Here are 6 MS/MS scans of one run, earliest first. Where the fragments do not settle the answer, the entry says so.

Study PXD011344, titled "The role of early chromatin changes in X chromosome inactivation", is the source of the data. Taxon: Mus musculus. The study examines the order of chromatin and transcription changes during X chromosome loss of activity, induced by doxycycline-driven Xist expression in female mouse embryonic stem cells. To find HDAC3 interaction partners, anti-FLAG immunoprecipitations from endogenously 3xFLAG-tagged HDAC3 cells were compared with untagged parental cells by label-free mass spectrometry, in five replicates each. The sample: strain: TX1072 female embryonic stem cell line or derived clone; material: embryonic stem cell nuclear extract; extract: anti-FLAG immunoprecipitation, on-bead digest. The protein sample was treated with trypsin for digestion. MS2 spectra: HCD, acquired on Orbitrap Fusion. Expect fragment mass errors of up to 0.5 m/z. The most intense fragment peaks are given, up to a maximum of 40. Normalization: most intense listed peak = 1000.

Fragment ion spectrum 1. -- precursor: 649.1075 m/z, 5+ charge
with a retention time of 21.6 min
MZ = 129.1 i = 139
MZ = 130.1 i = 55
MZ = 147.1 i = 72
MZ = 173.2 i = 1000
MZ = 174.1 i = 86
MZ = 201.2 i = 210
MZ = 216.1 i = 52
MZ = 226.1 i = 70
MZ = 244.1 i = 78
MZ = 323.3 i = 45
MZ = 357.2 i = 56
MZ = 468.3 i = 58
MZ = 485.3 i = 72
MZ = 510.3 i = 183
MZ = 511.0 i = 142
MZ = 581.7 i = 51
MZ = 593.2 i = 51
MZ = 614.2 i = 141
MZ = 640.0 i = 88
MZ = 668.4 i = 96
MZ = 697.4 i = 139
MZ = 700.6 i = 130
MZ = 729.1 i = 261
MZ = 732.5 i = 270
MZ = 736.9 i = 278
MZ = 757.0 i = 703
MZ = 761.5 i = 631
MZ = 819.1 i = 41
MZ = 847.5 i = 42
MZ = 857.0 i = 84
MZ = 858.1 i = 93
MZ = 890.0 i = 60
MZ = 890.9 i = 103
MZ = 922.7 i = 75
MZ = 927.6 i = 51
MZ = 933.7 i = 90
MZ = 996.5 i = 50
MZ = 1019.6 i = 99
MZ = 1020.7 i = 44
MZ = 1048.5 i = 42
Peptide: SLENETLNKEEDCHSPTS[Phospho]KPPKPDQPLK
Assignment confidence: 0.40
Lower-ranked matches: SLENETLNKEEDCHS[Phospho]PTSKPPKPDQPLK (0.25); SLENETLNKEEDCHSPT[Phospho]SKPPKPDQPLK (0.10)
Peak labels (best match): y1 = 147.1, y3 = 357.2, y4 = 485.3, y6 = 697.4, y8 = 922.7, y9 = 1019.6, y9++ = 510.3, y13++ = 757.0, y16+++ = 614.2, y21+++ = 819.1, y24+++ = 933.7, b2 = 201.2, y1-H2O = 129.1, y4-NH3 = 468.3, a2 = 173.2, y22+++ or b15-NH3++ = 857.0, y9 isotope = 1020.7

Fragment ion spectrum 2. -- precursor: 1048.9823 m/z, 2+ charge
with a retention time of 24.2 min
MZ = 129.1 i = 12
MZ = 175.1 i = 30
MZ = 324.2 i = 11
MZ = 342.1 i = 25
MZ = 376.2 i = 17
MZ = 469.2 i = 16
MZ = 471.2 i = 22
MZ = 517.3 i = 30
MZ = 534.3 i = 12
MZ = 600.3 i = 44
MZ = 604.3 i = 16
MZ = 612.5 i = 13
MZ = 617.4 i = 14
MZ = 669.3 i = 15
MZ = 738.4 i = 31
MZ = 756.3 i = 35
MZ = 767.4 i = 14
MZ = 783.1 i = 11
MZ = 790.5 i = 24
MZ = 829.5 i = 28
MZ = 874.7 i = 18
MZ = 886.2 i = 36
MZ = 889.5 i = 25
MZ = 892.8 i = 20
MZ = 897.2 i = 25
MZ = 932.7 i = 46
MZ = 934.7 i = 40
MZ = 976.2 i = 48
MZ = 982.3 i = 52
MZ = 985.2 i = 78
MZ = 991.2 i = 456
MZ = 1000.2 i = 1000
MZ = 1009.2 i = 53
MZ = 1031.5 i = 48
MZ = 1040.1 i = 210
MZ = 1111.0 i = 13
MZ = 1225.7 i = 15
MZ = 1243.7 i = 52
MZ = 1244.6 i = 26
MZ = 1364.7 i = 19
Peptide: MPIEESS[Phospho]PEKVREEAASK
Assignment confidence: 0.65
Lower-ranked matches: MPIEES[Phospho]SPEKVREEAASK (0.30)
Peak labels (best match): y4 = 376.2, y7 = 790.5, y8 = 889.5, y11 = 1243.7, b3 = 342.1, b4 = 471.2, b5 = 600.3, y1-H2O = 129.1, y15-H3PO4++ = 829.5, y16-H3PO4++ = 886.2, b6-H2O = 669.3, b7-H3PO4 = 756.3, parent-H3PO4++ = 1000.2, parent-H2O++ = 1040.1, y11 isotope = 1244.6

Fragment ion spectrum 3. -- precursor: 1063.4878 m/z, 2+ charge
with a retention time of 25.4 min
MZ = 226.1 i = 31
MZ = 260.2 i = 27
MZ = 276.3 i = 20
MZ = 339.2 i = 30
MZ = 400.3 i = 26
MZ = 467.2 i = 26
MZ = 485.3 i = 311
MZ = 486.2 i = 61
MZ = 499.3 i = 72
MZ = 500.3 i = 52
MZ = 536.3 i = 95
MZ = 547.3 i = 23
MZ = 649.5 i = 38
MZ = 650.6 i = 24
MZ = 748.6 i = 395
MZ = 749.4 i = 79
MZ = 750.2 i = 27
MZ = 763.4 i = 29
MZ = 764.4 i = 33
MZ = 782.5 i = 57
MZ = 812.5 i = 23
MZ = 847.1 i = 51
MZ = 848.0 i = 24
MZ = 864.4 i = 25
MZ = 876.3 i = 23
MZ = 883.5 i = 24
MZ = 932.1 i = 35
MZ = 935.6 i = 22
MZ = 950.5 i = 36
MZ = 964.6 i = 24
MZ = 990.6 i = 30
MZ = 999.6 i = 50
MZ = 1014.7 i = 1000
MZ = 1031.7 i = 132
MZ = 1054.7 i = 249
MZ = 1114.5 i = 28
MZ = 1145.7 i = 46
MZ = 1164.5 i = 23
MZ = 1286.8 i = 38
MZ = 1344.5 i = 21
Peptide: KRDS[Phospho]ESESDETPTVPQLK
Assignment confidence: 0.35
Lower-ranked matches: KRDSESES[Phospho]DETPTVPQLK (0.30); KRDSES[Phospho]ESDETPTVPQLK (0.30)
Peak labels (best match): y2 = 260.2, y4 = 485.3, y7 = 782.5, y8 = 883.5, b3 = 400.3, b9 = 1114.5, b11 = 1344.5, y4-H2O = 467.2, y7-H2O = 764.4, y17-H3PO4++ = 950.5, b10-H3PO4 = 1145.7, parent-H3PO4++ = 1014.7, parent-H2O++ = 1054.7, y4 isotope = 486.2

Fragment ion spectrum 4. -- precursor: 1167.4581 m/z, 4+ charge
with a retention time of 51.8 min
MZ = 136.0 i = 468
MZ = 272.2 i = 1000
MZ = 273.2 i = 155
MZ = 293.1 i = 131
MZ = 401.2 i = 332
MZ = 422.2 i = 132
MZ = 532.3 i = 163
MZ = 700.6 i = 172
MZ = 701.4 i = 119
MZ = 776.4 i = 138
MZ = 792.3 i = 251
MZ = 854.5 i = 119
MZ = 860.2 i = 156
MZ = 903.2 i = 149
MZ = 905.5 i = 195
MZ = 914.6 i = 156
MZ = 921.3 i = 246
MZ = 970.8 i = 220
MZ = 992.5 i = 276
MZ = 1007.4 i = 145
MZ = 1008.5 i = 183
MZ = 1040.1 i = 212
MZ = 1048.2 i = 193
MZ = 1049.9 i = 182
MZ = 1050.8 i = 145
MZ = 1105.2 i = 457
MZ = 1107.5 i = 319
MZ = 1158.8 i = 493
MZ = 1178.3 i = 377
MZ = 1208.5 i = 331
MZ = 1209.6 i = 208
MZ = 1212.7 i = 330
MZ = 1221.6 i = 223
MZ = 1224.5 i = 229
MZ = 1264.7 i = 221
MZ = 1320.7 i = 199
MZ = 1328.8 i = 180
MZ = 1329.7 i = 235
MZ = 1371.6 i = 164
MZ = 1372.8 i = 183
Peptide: KNEEMEVM[Oxidation]EVEDEGRSGEESESESEYEEYTDSEDEMEPR with an M+3 precursor
Assignment confidence: 0.65
Lower-ranked matches: KNEEM[Oxidation]EVMEVEDEGRSGEESESESEYEEYTDSEDEMEPR with an M+3 precursor (0.15); KN[Deamidated]EEM[Oxidation]EVMEVEDEGRSGEESESESEYEEYTDSEDEMEPR with an M+2 precursor (0.10)
Peak labels (best match): y2 = 272.2, y3 = 401.2, y4 = 532.3, y6 = 776.4, y7 = 905.5, y8 = 992.5, y9 = 1107.5, y10 = 1208.5, y11 = 1371.6, b7 = 860.2, b8 = 1007.4, b18++ = 1048.2, b23++ = 1328.8, Imm-Y = 136.0, y10 isotope = 1209.6

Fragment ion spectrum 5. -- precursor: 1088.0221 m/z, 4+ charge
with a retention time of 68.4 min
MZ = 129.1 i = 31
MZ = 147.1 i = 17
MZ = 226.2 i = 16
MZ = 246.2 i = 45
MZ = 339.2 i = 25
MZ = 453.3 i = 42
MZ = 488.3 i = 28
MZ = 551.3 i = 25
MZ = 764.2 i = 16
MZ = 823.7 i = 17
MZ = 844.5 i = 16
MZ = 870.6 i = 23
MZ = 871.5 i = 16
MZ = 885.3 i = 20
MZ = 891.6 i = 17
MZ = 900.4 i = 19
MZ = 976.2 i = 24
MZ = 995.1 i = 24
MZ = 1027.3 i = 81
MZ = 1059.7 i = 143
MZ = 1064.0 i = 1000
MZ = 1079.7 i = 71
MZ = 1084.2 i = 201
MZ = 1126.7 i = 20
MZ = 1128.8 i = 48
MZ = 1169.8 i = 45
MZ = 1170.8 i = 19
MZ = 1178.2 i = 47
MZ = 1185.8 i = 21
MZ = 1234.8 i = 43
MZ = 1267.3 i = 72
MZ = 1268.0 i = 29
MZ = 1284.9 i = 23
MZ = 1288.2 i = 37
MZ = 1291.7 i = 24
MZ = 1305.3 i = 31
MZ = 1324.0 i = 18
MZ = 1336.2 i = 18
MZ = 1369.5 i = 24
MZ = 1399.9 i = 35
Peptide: not identified

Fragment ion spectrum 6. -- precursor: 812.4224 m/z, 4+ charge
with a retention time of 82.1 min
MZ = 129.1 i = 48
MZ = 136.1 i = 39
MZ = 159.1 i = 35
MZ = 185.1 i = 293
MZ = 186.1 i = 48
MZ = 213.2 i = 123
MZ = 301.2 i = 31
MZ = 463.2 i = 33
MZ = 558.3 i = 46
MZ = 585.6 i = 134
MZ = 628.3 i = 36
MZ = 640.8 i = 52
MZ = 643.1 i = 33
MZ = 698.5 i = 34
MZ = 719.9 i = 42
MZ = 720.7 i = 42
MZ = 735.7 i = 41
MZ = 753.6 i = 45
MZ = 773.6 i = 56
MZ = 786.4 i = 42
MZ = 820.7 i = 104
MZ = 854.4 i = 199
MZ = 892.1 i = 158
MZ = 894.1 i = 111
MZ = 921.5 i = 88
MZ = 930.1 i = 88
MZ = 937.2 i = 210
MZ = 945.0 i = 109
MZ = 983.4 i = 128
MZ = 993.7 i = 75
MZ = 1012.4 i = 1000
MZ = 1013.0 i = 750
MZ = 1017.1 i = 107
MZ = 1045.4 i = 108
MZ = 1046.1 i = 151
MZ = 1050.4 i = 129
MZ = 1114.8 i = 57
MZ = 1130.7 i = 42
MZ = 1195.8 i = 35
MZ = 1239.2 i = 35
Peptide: LVSDANEQYKLISDTVGQRVDEIDAAIQR
Assignment confidence: 0.90
Lower-ranked matches: none close
Intensity explained: 50%
Residues whose order the peaks leave open: N6-Q8, Y9-L11, S13-E22, I23-D24, A25-R29
Peak labels: y5 = 558.3, y7 = 786.4, y17++ = 937.2, y18++ = 993.7, y21++ = 1195.8, y24+++ = 921.5, y25+++ = 945.0, y26+++ = 983.4, y27+++ = 1012.4, y28+++ = 1045.4, b2 = 213.2, b10-H2O = 1130.7, a2 = 185.1, y19++ or b19-H2O++ = 1050.4, Imm-Y = 136.1